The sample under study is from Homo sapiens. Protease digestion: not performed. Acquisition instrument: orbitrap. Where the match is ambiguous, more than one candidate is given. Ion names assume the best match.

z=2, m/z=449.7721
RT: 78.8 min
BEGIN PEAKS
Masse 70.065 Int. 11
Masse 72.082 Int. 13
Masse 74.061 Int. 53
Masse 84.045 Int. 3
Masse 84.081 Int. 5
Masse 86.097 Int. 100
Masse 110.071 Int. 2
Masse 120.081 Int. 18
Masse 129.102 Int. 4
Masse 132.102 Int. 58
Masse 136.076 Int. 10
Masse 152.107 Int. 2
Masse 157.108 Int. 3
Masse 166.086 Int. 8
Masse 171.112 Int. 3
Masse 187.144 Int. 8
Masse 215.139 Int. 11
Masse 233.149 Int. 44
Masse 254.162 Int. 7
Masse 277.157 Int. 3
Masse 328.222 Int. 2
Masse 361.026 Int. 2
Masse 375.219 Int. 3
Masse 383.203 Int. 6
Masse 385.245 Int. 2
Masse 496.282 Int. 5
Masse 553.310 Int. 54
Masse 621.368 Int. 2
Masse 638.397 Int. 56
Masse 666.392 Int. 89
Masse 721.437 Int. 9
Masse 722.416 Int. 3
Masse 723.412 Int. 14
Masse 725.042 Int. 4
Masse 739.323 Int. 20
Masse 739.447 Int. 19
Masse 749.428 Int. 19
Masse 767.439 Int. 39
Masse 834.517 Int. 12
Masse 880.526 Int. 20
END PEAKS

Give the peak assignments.
70.065: imm. P
74.061: imm. T
84.045: imm. E-18
86.097: imm. L/I
132.102: y1
171.112: int(LG)
215.139: y2-18
233.149: y2
254.162: b2
277.157: b5(2+)
328.222: y3-18
375.219: b7-18(2+)
383.203: b3
385.245: y4-18
496.282: b4
553.310: b5
638.397: a6
666.392: b6
739.447: a7
749.428: b7-18
767.439: b7

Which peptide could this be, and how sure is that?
{"RPELGLTL": "99%"}

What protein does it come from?
Glycogenin-2 (GYG2, O15488), residues 110 to 117.

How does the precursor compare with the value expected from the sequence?
The m/z calculates to 449.7715, so the error is +1.4 ppm.

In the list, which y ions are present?
y1 and y2.

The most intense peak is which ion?
That peak, m/z 86.097, is imm. L/I: the immonium ion of leucine or isoleucine.